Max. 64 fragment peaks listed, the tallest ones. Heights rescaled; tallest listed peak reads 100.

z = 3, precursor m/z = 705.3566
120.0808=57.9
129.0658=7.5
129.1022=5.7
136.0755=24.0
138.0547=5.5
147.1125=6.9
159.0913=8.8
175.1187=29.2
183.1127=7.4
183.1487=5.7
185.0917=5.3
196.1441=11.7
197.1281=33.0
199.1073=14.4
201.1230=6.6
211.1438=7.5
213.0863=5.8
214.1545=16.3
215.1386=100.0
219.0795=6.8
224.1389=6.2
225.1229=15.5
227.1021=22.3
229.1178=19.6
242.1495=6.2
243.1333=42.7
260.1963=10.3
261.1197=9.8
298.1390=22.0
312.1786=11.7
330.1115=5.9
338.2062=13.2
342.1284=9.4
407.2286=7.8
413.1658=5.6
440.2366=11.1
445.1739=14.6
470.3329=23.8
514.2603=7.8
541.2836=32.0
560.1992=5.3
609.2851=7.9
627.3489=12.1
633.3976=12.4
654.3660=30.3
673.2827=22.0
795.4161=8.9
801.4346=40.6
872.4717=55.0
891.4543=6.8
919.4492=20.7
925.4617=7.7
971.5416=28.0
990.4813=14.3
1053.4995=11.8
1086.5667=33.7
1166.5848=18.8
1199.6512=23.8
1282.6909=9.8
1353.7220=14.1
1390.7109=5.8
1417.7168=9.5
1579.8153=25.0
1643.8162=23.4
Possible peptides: {"ELLDPEAM[Oxidation]LDVAFLTQHR": "99%"}
PTMs: oxidation on M8 | Formula: C93H148N24O30S | Calculated monoisotopic mass: 2113.0514 Da | Mass error: -1.6 ppm | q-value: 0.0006 | Measured neutral mass: 2113.048 Da
Peak annotations:
120.0808  imm. F
175.1187  y1
185.0917  DP-CO internal
199.1073  PE-CO internal
201.1230  LD-CO internal
213.0863  DP internal
215.1386  a2
219.0795  AM[Oxidation] internal
225.1229  b2-H2O
227.1021  PE internal
229.1178  LD internal
243.1333  b2
298.1390  PEA internal
312.1786  y2
338.2062  b3-H2O
342.1284  DPE internal
413.1658  DPEA internal
440.2366  y3
445.1739  PEAM[Oxidation] internal
541.2836  y4
654.3660  y5
673.2827  PEAM[Oxidation]LD internal
801.4346  y6
872.4717  y7
971.5416  y8
1086.5667  y9
1199.6512  y10
1282.6909  y11-CH4SO
1353.7220  y12-CH4SO
1417.7168  y12
1579.8153  y14-CH4SO
1643.8162  y14

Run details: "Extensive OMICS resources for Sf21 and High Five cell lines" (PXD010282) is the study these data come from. The study covers Spodoptera frugiperda and Trichoplusia ni. Sample conditions: strain: Sf21; material: cells; extract: tryptic peptides, high pH reversed-phase prefractionated; method: MaxQuant Andromeda peak list, HCD FTMS. Digestion: trypsin. These are deconvoluted peaks, so an ion of higher charge, the precursor included, can appear at its 1+ m/z.